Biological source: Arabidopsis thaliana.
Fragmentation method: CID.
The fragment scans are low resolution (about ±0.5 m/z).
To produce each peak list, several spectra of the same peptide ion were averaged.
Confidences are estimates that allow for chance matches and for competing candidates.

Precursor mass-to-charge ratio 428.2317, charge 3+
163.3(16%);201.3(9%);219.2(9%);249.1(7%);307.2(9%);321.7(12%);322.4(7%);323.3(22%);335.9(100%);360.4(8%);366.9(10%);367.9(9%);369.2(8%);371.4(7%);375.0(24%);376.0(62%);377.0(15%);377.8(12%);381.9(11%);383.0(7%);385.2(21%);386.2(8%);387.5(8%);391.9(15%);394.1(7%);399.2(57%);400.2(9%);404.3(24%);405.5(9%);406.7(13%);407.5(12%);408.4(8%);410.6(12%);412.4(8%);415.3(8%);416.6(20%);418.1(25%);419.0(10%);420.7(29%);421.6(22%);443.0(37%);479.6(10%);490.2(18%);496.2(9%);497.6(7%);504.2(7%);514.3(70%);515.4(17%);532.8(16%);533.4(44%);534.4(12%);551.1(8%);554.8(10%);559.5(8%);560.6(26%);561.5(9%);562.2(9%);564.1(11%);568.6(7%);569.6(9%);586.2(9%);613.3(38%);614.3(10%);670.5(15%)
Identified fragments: y3 399.2 | y4 514.3 | y5 613.3 | y5++ 307.2 | y6++ 376.0 | b1 404.3 | b2 533.4 | b3 670.5 | b3++ 335.9 | b5++ 443.0 | b7++ 554.8 | y3 13C 400.2 | b1 13C 405.5 | b2 13C 534.4 | y5 13C 614.3
Possible peptides:
- (itraq8)-VEHVDHSR (confidence 99%)
Mods: an iTRAQ 8-plex tag on the N-terminus; Molecular formula: C47[13C]7H87N18[15N]O17; Calculated mass: 1281.6733 Da; Bond coverage: 6 of 7